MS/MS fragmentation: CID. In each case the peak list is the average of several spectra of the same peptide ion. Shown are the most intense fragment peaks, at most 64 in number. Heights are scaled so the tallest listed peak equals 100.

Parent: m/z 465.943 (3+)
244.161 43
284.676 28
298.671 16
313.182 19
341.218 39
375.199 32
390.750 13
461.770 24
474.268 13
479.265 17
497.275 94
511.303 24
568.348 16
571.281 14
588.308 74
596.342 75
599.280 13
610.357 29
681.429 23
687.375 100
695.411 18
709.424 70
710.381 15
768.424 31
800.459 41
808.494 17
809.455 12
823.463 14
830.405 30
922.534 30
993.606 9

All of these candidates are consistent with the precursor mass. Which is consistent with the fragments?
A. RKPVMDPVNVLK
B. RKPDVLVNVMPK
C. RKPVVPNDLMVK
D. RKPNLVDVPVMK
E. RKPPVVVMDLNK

It is B, RKPDVLVNVMPK.

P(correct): 99%
What each peak is: 244.161: y(2), 375.199: y(3), 474.268: y(4), 588.308: y(5), 687.375: y(6), 800.459: y(7), 497.275: b(4), 596.342: b(5), 298.671: b(5)^2, 709.424: b(6), 808.494: b(7), 922.534: b(8), 461.770: b(8)^2, 511.303: b(9)^2, 571.281: y(5)-NH3, 479.265: b(4)-H2O, 568.348: a(5), 681.429: a(6), 313.182: int. VNV